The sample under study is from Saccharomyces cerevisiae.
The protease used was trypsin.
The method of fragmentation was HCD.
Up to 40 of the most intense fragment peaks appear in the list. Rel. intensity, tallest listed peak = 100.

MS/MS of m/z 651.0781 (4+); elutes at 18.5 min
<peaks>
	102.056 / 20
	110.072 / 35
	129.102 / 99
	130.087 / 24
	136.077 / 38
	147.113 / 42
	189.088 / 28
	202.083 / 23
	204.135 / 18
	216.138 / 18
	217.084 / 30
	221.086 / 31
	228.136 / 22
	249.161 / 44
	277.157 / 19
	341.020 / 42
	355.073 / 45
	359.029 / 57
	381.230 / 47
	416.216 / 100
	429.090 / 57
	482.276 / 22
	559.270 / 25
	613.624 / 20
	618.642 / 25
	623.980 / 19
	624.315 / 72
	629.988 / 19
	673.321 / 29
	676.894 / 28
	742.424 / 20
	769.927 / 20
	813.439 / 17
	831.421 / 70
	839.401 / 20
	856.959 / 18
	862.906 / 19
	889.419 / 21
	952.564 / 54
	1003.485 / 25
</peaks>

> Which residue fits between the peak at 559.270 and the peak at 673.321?
Between the peaks lies a gap of 114.051, matching asparagine (N), for which the residue mass is 114.043.

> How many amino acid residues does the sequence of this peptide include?
24 amino acid residues.

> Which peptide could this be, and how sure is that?
SEKDVNTDSSGEGQSKPIFITPHK - 0.99

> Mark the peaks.
102.056 imm. E | 110.072 imm. H | 129.102 y1-H2O | 130.087 y1-NH3 | 147.113 y1 | 189.088 a2 | 217.084 b2 | 381.230 y3 | 482.276 y4 | 559.270 b5 | 673.321 b6 | 676.894 y12^2 | 742.424 y6 | 769.927 y14^2 | 813.439 y15^2 | 856.959 y16^2 | 952.564 y8

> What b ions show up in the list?
b2, b5 and b6.